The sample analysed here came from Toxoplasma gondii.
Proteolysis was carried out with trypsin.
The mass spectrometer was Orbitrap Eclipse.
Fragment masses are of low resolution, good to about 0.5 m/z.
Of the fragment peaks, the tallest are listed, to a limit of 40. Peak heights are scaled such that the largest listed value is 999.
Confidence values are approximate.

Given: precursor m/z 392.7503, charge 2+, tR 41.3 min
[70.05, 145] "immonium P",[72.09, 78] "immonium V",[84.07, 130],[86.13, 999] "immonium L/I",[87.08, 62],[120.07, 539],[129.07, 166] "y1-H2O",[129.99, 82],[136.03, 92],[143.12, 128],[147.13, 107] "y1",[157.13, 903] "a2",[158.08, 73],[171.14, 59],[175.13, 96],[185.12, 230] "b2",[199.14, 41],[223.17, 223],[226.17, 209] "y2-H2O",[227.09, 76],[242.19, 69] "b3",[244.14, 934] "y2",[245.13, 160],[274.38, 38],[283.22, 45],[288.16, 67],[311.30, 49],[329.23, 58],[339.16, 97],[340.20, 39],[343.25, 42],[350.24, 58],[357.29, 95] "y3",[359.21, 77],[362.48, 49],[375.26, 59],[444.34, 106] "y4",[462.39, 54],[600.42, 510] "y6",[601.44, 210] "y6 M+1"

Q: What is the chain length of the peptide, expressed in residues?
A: Length: 8 residues.

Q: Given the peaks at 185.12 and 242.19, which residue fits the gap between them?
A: Gap of 57.07 observed, consistent with residue mass 57.02 for glycine (G).

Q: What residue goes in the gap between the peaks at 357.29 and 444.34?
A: The spacing of 87.05 matches serine (S), whose residue mass is 87.03.

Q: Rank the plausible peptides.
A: ALGVSLPK (99%)